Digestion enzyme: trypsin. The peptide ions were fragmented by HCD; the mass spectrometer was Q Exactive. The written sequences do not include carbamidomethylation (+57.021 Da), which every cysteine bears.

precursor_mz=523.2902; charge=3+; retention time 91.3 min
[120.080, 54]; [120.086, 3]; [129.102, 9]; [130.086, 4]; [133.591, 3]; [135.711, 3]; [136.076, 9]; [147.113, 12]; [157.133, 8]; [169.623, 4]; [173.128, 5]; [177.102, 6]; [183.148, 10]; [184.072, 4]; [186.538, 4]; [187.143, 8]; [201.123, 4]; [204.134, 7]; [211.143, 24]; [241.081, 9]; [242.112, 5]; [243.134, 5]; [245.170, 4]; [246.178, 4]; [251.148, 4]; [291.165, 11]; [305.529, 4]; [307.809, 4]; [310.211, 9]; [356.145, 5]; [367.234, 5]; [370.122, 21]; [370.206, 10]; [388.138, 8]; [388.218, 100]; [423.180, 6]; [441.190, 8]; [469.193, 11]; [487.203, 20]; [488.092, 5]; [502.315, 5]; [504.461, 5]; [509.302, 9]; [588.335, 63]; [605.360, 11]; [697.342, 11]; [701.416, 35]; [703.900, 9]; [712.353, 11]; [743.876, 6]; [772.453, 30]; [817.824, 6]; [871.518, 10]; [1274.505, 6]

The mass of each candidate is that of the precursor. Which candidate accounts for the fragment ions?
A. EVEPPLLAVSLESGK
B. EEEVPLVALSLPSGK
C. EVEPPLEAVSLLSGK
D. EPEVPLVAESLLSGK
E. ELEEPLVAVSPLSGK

Choose B, EEEVPLVALSLPSGK.

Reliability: confident
Fragment ions:
  129.102 y1-18
  130.086 y1-17
  147.113 y1
  173.128 int(LS-28)
  183.148 int(PL-28)
  201.123 int(LS)
  204.134 y2
  211.143 int(PL)
  241.081 b2-18
  242.112 int(PSG)
  291.165 y3
  310.211 int(VPL)
  370.122 b3-18
  370.206 y4-18
  388.138 b3
  388.218 y4
  469.193 b4-18
  487.203 b4
  588.335 y6
  697.342 b6
  701.416 y7
  772.453 y8
  871.518 y9